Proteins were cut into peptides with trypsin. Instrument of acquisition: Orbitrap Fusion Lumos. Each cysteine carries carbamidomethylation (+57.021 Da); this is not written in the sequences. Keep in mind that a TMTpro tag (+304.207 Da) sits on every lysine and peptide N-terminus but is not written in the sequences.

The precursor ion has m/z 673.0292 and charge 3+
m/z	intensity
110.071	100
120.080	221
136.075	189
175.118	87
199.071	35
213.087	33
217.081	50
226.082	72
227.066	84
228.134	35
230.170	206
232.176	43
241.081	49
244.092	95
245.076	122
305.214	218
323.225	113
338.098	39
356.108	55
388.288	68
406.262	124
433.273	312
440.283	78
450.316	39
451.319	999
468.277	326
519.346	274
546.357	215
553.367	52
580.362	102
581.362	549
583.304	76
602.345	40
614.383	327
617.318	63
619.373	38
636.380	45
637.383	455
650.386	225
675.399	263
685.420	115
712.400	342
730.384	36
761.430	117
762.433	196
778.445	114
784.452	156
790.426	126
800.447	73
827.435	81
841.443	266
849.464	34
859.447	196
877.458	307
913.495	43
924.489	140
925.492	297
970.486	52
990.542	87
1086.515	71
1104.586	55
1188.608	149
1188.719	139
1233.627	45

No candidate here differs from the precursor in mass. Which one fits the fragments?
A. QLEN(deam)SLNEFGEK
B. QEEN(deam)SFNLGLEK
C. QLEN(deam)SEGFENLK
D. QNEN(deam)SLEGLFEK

Answer: A
How many b and y ions match? 13 for A, 3 for B, 6 for C and 3 for D.

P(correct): 99%
Fragment matches: 451.319 [y1], 580.362 [y2], 637.383 [y3], 784.452 [y4], 913.495 [y5], 433.273 [b1], 546.357 [b2], 675.399 [b3], 790.426 [b4], 877.458 [b5], 990.542 [b6], 1104.586 [b7], 1233.627 [b8], 619.373 [y3-H2O], 859.447 [b5-H2O], 762.433 [a4], 849.464 [a5], 120.080 [F immonium], 305.214 [intact tag]